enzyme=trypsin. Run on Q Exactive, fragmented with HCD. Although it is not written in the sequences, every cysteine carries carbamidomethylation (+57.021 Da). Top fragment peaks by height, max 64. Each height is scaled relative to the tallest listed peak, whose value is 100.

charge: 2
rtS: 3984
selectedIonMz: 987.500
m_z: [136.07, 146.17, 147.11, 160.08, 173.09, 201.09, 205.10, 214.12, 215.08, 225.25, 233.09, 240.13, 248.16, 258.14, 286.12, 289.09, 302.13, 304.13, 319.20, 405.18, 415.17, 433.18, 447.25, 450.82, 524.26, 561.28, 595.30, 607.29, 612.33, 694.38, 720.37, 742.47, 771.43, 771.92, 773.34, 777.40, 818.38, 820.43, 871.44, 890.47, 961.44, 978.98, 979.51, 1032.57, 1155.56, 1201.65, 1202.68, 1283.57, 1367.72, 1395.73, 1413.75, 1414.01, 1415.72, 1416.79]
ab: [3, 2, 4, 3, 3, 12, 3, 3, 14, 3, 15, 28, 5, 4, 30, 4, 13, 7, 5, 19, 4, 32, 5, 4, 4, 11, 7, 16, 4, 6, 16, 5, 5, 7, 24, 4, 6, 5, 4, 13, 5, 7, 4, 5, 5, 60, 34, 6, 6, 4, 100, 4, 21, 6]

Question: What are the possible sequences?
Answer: MTAEKPDPTLAVICGAATK, probability 99%

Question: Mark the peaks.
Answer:
ion	m/z
y1	147.11
y2	248.16
y3	319.20
y5	447.25
y6	607.29
y7	720.37
y9	890.47
y12	1201.65
y14	1413.75
y15²⁺	771.43
b2	233.09
b3	304.13
b4	433.18
b5	561.28
b7	773.34
b11	1155.56
b13	1367.72
y14-H2O	1395.73
b2-H2O	215.08
b3-H2O	286.12
b4-H2O	415.17
a2	205.10
parent-NH3²⁺	978.98
int. TA	173.09
int. AE	201.09
int. EK-H2O	240.13
int. EK	258.14
int. CGA	289.09
int. TAE	302.13
int. PDPTLA	595.30

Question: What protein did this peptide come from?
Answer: Acetyl-CoA carboxylase (ACC1, Q00955), residues 570 to 588.